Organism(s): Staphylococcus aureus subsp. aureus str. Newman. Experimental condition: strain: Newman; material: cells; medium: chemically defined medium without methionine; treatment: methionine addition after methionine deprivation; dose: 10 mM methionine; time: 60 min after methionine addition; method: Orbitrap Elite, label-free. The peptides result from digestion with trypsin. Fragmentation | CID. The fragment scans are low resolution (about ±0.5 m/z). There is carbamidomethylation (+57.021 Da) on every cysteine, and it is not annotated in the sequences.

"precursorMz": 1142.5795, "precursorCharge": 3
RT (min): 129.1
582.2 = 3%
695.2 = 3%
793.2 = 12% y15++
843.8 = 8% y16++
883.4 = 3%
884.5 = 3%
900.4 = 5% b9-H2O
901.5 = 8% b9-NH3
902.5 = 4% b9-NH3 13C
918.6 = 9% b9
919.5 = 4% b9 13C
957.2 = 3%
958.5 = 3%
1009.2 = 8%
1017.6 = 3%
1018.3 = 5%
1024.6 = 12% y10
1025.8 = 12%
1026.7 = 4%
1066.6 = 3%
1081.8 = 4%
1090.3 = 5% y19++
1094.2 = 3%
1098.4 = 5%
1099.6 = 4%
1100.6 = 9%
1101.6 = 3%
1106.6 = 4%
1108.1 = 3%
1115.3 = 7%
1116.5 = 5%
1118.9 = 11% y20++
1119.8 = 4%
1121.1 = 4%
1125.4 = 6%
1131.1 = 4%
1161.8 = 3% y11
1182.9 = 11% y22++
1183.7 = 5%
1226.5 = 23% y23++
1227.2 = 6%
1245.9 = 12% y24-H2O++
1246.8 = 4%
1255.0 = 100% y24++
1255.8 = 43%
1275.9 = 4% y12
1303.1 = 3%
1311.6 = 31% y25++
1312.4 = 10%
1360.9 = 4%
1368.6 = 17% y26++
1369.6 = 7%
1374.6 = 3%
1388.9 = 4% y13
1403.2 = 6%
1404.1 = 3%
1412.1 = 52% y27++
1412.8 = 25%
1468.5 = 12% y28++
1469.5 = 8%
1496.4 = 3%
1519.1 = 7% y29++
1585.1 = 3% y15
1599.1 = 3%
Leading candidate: GATCTISNIGSAGGQW[+31.9898]FTPVINHPEVAILGIGR (0.85)
Modifications: dioxidation on W16 | Elemental formula: C150H237N43O47S | Calculated mass: 3424.7198 Da | Mass error: -0.9 ppm | Residues whose order the peaks leave open: G1-C4, A12-G13, Q15-F17, P19-V20, P24-R33